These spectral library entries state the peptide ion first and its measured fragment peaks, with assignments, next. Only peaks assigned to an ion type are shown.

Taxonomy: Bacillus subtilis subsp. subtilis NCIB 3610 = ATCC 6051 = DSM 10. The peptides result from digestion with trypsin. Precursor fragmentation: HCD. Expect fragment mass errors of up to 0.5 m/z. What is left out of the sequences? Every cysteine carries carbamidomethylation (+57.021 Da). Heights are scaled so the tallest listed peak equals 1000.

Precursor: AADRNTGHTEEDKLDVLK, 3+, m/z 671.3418
243.2 : 99 [y2-NH3]
260.2 : 85 [y2]
462.8 : 92 [b9²⁺]
629.3 : 184 [b6]
640.5 : 126 [b12-H2O²⁺]
649.4 : 162 [b12²⁺]
665.6 : 210 [parent-H2O³⁺]
686.3 : 187 [b7]
713.4 : 504 [b13²⁺]
770.3 : 1000 [b14²⁺]
818.6 : 93 [b15-H2O²⁺]
823.5 : 90 [b8]
827.6 : 167 [b15²⁺]
935.5 : 88 [y16²⁺]
1053.6 : 263 [b10]
1054.7 : 105 [b10 13C]
Estimated probability: 99%

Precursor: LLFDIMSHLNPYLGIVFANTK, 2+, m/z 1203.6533
227.1 : 511 [b2]
248.2 : 570 [y2]
345.2 : 214 [y3-NH3]
362.2 : 378 [y3]
433.1 : 855 [y4]
434.0 : 271 [y4 13C]
489.2 : 613 [b4]
490.2 : 259 [b4 13C]
563.2 : 213 [y5-NH3 or y10²⁺]
580.2 : 1000 [y5]
581.4 : 449 [y5 13C]
602.3 : 240 [b5]
679.3 : 736 [y6]
680.4 : 257 [y6 13C]
733.3 : 230 [b6]
849.6 : 307 [y8]
929.3 : 264 [a8]
939.4 : 286 [b8-H2O]
957.4 : 344 [b8]
962.4 : 222 [y9]
963.6 : 150 [y9 13C]
1070.5 : 610 [b9]
1071.6 : 484 [b9 13C]
1184.7 : 859 [b10]
1185.6 : 761 [b10 13C]
Estimated probability: 99%